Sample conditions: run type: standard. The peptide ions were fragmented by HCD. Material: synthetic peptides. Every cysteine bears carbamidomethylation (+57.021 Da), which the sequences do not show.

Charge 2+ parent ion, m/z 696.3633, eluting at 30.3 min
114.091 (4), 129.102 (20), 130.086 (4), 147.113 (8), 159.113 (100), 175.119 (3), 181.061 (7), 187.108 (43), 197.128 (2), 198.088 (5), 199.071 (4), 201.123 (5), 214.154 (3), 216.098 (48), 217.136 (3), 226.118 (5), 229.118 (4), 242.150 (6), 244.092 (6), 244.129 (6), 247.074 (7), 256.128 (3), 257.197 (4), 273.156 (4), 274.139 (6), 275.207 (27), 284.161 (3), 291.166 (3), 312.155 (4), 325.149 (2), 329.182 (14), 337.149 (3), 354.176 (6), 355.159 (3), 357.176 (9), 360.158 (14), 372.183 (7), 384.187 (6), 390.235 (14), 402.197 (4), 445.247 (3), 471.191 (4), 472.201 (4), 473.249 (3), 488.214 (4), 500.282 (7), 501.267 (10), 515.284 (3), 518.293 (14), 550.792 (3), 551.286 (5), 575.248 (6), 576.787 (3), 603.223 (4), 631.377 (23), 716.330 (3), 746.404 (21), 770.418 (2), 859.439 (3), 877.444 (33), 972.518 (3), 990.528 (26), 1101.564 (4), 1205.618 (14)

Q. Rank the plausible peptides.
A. SVSQLMDIQDKK
Chance of being right: 0.99
Alternatives: none close

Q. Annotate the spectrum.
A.
ion	m/z
y1-H2O	129.10
y1-NH3	130.09
y1	147.11
a2	159.11
b2	187.11
int SQ-H2O	198.09
int DI-CO	201.12
int QL-CO	214.15
int SQ	216.10
int DI	229.12
int QL	242.15
int QD	244.09
int DK	244.13
int MD	247.07
b3-H2O	256.13
y2-H2O	257.20
b3	274.14
y2	275.21
int SQL	329.18
int DIQ	357.18
int LMD	360.16
b4-H2O	384.19
y3	390.24
b4	402.20
int DIQD	472.20
int QLMD	488.21
y4-H2O	500.28
y4-NH3	501.27
b5	515.28
y4	518.29
y9-H2O++	550.79
y9-NH3++	551.29
y5	631.38
y6	746.40
y7-H2O	859.44
y7	877.44
y8-H2O	972.52
y8	990.53
y9-NH3	1101.56
y10	1205.62

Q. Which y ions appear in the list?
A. y1, y2, y3, y4, y5, y6, y7, y8 and y10.

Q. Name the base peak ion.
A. m/z 159.113 is assigned as a2, that is, the first 2 residues (SV), charge 1+, minus CO.

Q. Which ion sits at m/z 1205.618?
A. The ion observed at m/z 1205.618 is y10. It represents the last 10 residues (SQLMDIQDKK), charge 1+.

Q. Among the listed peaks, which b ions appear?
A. b2, b3, b4 and b5.